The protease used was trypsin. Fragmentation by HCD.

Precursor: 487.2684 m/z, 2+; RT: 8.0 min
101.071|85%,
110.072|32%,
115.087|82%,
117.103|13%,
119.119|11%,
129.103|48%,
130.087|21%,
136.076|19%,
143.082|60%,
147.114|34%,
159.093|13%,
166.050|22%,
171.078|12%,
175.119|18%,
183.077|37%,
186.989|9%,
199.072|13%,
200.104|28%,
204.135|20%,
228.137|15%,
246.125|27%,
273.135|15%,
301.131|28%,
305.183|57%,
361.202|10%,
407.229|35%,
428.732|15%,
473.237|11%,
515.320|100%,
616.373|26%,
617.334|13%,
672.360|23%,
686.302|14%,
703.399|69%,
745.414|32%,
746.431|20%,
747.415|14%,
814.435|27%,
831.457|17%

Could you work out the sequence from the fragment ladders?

Neutral mass 972.522 Da (precursor m/z 487.2684, 2+).

y series from the C-terminal end, starting value H2O + H+ (19.018):
y1 147.114: +128.096 = K
y2 204.135: +57.021 = G
y3 305.183: +101.048 = T
y5 515.320: +210.137 = perhaps L/I + P (order unknown)
y6 616.373: +101.053 = T
y7 703.399: +87.026 = S
y8 831.457: +128.058 = Q
Last y ion to whole peptide (MH+): 142.07 = maybe A + A

What the steps support is (142.07 Da)QST(210.137 Da)TGK; they leave the rest open.

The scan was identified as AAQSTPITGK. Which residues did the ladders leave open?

AA accounts for the 142.07 gap (calc. 142.074).
PI accounts for the 210.137 gap (calc. 210.137).
Its calculated mass is 972.524 Da, and the precursor gives 972.522.

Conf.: 90%
Annotation:
515.32,y5+
101.07,imm. Q
115.09,a2+
703.40,y7+
143.08,b2+
305.18,y3+
129.10,y1-H2O+
407.23,y8-H2O++
147.11,y1+
200.10,internal AQ
814.44,y8-NH3+
616.37,y6+
130.09,y1-NH3+
204.14,y2+
831.46,y8+